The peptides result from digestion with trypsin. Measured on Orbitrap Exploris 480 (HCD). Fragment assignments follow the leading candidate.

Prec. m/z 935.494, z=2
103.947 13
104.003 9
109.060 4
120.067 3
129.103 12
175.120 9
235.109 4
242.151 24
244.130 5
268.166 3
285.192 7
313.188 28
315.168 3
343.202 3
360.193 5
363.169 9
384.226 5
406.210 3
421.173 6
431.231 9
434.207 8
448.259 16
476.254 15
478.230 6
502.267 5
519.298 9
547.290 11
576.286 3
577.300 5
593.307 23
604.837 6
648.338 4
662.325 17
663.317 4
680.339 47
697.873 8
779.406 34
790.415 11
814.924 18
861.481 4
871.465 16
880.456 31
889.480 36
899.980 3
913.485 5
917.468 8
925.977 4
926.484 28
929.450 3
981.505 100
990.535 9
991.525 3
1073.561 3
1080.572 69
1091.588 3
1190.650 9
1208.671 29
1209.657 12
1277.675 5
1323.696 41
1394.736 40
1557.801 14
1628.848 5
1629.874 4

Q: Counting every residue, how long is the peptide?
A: Peptide length = 18 residues.

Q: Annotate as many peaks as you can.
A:
ion	m/z
y1 +R	175.120
y5	593.307
y6 +S	680.339
y7 +V	779.406
y8 +T	880.456
y9 +T	981.505
y10 +V	1080.572
y11 +K	1208.671
y11++	604.837
y12 +D	1323.696
y13 +A	1394.736
y13++	697.873
y14 +Y	1557.801
y15 +A	1628.848
y15++	814.924
y16++ +I	871.465
y17++ +G	899.980
b3 +AGI	242.151
b4 +A	313.188
b5 +Y	476.254
b6 +A	547.290
b7 +D	662.325
b8 +K	790.415
b9 +V	889.480
b10 +T	990.535
b11 +T	1091.588
b12 +V	1190.650
b13 +S	1277.675
y5-NH3	576.286
y6-NH3	663.317
b11-H2O	1073.561
a4	285.192
a5	448.259
a6	519.298
precursor-H2O++	926.484
internal AY	235.109
internal DK	244.130
internal ADK	315.168
internal DKV	343.202
internal AYAD	421.173
internal YADK	478.230

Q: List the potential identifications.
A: AGIAYADKVTTVSPSYAR
Assignment confidence: secure, 99%
Alternative assignments: none